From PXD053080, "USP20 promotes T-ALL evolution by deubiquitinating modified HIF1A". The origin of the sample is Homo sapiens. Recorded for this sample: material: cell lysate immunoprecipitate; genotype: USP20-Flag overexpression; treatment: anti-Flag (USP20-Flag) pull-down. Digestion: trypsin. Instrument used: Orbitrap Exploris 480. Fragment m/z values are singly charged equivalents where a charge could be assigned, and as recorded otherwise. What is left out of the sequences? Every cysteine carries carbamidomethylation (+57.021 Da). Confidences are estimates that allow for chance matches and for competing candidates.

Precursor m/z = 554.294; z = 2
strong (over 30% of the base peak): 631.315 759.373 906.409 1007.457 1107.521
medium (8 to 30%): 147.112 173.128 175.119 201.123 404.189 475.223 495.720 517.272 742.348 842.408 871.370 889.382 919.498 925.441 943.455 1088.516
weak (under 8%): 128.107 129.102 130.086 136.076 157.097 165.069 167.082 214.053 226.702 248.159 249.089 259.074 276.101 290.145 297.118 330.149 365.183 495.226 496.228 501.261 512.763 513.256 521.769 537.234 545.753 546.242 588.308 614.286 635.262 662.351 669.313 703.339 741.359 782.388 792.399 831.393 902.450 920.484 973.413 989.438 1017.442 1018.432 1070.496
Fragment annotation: 175.119 is y1 +R, 404.189 is y3 +DN, 517.272 is y4 +L, 588.308 is y5 +A, 703.339 is y6 +D, 136.076 is immonium Y
Sequences that fit: {"KIYDALDNR": "medium"}
Neutral mass: 1106.573 Da